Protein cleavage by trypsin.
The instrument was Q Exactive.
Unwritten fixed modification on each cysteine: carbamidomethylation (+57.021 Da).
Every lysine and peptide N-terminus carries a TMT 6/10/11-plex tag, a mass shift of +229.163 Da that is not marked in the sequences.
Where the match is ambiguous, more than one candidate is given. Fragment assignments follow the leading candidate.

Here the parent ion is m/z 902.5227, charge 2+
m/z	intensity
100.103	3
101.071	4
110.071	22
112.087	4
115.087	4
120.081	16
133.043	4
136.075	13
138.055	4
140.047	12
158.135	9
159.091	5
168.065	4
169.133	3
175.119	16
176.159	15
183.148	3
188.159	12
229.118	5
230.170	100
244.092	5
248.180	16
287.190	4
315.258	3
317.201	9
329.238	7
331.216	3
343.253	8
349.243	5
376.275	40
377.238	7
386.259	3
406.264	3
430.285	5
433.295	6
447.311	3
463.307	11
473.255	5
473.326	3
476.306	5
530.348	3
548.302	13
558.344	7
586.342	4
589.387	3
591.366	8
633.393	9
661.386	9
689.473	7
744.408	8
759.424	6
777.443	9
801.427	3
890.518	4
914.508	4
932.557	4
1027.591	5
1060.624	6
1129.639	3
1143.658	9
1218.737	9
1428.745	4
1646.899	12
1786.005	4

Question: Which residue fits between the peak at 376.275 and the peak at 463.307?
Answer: The observed gap, 87.032, agrees with the residue mass of serine (S), 87.032.

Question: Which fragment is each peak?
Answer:
376.275: y1 +K
463.307: y2 +S
591.366: y4 +GA
777.443: y5 +W
1060.624: y8 +GLL
317.201: b1 +S
430.285: b2 +I
558.344: b3 +Q
744.408: b5 +AD
801.427: b6 +G
914.508: b7 +L
1027.591: b8 +L
530.348: a3
244.092: internal-ADG
101.071: Imm-Q
159.091: Imm-W
230.170: whole tag

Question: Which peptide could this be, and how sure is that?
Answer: {"SIQADGLLWGASK": 0.99}

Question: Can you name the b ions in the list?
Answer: b1, b2, b3, b5, b6, b7 and b8.